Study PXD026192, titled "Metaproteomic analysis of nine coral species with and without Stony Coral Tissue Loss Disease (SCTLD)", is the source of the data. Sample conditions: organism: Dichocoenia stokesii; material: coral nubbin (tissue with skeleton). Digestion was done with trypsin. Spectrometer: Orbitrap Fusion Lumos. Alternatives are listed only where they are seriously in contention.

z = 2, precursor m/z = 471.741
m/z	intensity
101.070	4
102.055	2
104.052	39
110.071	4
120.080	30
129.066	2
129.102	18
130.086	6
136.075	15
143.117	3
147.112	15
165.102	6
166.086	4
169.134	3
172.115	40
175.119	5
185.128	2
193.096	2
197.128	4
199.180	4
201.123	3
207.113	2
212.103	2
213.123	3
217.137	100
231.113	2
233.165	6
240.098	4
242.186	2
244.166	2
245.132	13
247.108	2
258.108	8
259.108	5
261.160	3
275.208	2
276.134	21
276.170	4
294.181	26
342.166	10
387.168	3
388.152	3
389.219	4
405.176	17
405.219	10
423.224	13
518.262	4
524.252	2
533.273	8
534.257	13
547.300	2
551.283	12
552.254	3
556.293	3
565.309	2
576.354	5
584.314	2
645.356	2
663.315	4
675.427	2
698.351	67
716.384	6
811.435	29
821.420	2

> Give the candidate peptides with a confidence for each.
{"MLFQEFK": 0.99}

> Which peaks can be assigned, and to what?
101.070 -> immonium Q, 102.055 -> immonium E, 104.052 -> immonium M, 120.080 -> immonium F, 129.102 -> y1-H2O+, 130.086 -> y1-NH3+, 147.112 -> y1+, 217.137 -> a2+, 233.165 -> int(LF-CO), 240.098 -> int(QE-H2O), 245.132 -> b2+, 258.108 -> int(QE), 261.160 -> int(LF), 276.134 -> int(FQ), 276.170 -> y2-H2O+, 294.181 -> y2+, 387.168 -> int(FQE-H2O), 389.219 -> int(LFQ), 405.176 -> int(FQE), 423.224 -> y3+, 518.262 -> int(LFQE), 533.273 -> y4-H2O+, 534.257 -> y4-NH3+, 551.283 -> y4+, 698.351 -> y5+, 811.435 -> y6+

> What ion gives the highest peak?
The ion at m/z 217.137 is a2+, corresponding to the first 2 residues (ML), charge 1+, minus CO.

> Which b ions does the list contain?
b2.